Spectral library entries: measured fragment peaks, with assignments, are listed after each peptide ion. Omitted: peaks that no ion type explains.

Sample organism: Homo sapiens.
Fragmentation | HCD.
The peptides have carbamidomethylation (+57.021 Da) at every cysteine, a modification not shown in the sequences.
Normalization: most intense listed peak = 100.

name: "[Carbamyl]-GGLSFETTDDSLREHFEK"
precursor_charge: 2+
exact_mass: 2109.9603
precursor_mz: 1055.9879
mz_array: [120.081,129.102,130.086,147.113,158.056,207.113,235.108,243.145,249.123,258.145,271.140,276.155,277.118,285.135,330.179,340.161,358.172,364.149,378.167,423.224,487.230,505.242,560.282,689.326,739.348,794.870,868.407,877.404,877.908,920.921,1045.543,1047.472,1160.570,1275.601,1376.641,1460.671,1477.691,1588.718,1589.728,1606.733,1753.799,1840.835]
intensity_array: [13,11,7,14,9,18,18,46,8,23,77,13,18,8,8,100,50,17,7,33,24,6,19,12,16,6,7,10,12,21,51,12,34,17,38,15,62,13,16,43,23,24]
label: ["imm F","y1-18","y1-17","y1","b2","int(SF-28)","int(SF)","a3","int(FE-28)","y2-18","b3","y2","int(FE)","int(HF)","a4","b4-18","b4","int(SFE)","int(FET)","y3","b5-18","b5","y4","y5","y12^2","y13-18^2","y14-18^2","y14^2","y14^2 13C","y15^2","y8","precursor-17^2","y9","y10","y11","y12-17","y12","y13-18","y13-18 13C","y13","y14","y15"]
Match confidence: 99%

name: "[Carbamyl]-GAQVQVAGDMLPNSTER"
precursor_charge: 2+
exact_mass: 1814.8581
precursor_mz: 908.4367
mz_array: [129.066,144.077,172.072,175.119,200.103,228.134,299.135,299.172,300.131,304.163,356.193,371.204,382.172,399.199,427.229,527.259,626.327,686.318,697.366,703.337,816.422,947.460,1062.499,1119.511,1190.546,1289.618,1417.672]
intensity_array: [6,7,35,23,28,16,9,7,100,7,9,9,6,69,6,23,25,8,8,93,24,43,14,64,90,48,43]
label: ["int(AG)","a2","b2","y1","int(AQ)","int(QV)","int(PNS)","int(AQV)","b3","y2","int(QVQ)","a4","b4-17","b4","int(AQVQ)","b5","b6","y6-17","b7","y6","y7","y8","y9","y10","y11","y12","y13"]
Match confidence: 99%

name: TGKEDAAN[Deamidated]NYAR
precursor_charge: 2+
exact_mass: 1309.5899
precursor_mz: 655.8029
mz_array: [131.082,158.092,159.077,175.119,186.124,229.130,240.134,246.157,258.145,269.161,287.172,297.156,315.167,373.172,388.220,392.192,398.203,409.220,416.214,430.192,506.236,513.231,523.263,531.242,568.255,576.768,584.269,602.279,605.279,621.259,638.290,646.796,673.317,709.327,763.344,780.364,878.365,895.392,1006.424,1024.434,1152.531]
intensity_array: [6,4,7,20,42,4,6,6,5,10,17,4,6,4,4,4,17,7,35,6,6,5,100,16,6,26,5,8,14,4,65,12,6,55,3,62,4,92,17,89,3]
label: ["a2","y1-17","b2","y1","int(GK)","y2-17","int(KE-18)","y2","int(KE)","b3-18","b3","int(GKE-18)","int(GKE)","int(KED)","a4","y3-17","b4-18","y3","b4","int(GKED)","y4-17","b5-18","y4","b5","y10-17^2","y10^2","b6-18","b6","y11^2","y5-17","y5","precursor-18^2","b7","y6","y7-17","y7","y8-17","y8","y9-18","y9","y10"]
Match confidence: 99%